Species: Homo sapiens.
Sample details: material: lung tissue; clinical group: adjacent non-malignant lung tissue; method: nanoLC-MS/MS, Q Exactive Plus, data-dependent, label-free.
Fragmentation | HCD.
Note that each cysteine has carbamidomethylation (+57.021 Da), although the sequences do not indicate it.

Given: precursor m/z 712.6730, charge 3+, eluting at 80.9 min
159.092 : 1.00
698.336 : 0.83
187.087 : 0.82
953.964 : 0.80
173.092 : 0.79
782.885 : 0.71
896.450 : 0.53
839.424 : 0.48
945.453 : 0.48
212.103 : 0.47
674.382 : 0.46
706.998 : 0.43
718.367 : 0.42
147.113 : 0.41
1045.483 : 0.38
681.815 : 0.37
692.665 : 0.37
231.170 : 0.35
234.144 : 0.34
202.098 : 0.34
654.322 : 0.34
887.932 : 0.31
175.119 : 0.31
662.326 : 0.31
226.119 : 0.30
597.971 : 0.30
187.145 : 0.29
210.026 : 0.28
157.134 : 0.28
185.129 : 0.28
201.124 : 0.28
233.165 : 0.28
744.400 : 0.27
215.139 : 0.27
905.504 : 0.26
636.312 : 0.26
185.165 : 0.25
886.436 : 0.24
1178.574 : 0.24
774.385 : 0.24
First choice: [+43.0058]-WDNLEKETEGLRQEMSK (prob. 99%)
Mods: carbamylation on the N-terminus
Formula: C89H142N26O33S
Cleavages seen: 9 of 16
Protein's organism: Homo sapiens
Measured neutral mass: 2134.997 Da
Order not fixed by the main ion series: T8-M15
Assignments:
159.092 : 1.00 [immonium W]
698.336 : 0.83 [unknown]
187.087 : 0.82 [unknown]
953.964 : 0.80 [y(16)^2]
173.092 : 0.79 [unknown]
782.885 : 0.71 [y(13)^2]
896.450 : 0.53 [y(15)^2]
839.424 : 0.48 [y(14)^2]
945.453 : 0.48 [y(16)-NH3^2]
212.103 : 0.47 [unknown]
674.382 : 0.46 [unknown]
706.998 : 0.43 [prec-NH3^3]
718.367 : 0.42 [y(12)^2]
147.113 : 0.41 [y(1)]
1045.483 : 0.38 [unknown]
681.815 : 0.37 [unknown]
692.665 : 0.37 [unknown]
231.170 : 0.35 [unknown]
234.144 : 0.34 [y(2)]
202.098 : 0.34 [a(1)]
654.322 : 0.34 [y(11)^2]
887.932 : 0.31 [y(15)-NH3^2]
175.119 : 0.31 [unknown]
662.326 : 0.31 [unknown]
226.119 : 0.30 [unknown]
597.971 : 0.30 [y(15)^3]
187.145 : 0.29 [unknown]
210.026 : 0.28 [unknown]
157.134 : 0.28 [unknown]
185.129 : 0.28 [unknown]
201.124 : 0.28 [unknown]
233.165 : 0.28 [unknown]
744.400 : 0.27 [unknown]
215.139 : 0.27 [unknown]
905.504 : 0.26 [unknown]
636.312 : 0.26 [y(16)^3]
185.165 : 0.25 [unknown]
886.436 : 0.24 [unknown]
1178.574 : 0.24 [y(10)]
774.385 : 0.24 [y(13)-NH3^2]